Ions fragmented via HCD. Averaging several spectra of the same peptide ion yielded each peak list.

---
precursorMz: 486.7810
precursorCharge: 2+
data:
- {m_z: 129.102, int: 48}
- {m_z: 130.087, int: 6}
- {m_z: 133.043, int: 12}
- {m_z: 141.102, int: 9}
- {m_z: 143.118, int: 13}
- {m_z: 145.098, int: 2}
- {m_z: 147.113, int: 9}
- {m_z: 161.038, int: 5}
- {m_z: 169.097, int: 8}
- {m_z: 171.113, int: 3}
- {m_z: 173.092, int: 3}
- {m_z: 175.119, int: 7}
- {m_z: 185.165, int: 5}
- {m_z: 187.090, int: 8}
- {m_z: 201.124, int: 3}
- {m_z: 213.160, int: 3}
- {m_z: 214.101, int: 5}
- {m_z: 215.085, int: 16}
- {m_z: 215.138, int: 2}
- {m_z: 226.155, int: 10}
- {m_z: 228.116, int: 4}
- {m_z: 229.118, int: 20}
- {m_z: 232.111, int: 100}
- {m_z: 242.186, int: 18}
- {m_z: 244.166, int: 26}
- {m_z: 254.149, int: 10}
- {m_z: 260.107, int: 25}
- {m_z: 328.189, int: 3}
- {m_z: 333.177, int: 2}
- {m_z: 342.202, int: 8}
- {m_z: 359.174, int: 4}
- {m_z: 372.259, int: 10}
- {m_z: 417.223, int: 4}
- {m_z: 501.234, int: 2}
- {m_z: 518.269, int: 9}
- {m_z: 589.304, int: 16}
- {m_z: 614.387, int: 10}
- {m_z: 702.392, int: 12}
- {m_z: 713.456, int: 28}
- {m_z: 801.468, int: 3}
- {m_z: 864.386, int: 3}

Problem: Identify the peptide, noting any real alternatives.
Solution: C[Carbamidomethyl]VVEIKPK [0.99]

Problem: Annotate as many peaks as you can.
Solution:
a2	232.111
y1-H2O	129.102
y6	713.456
y2	244.166
b2	260.107
int(VE)	229.118
int(IK)	242.186
a1	133.043
y2-H2O	226.155
y5	614.387
y3	372.259
y1	147.113
int(VEI)	342.202
y1-NH3	130.087
b3	359.174
int(VVE)	328.189
int(VE-CO)	201.124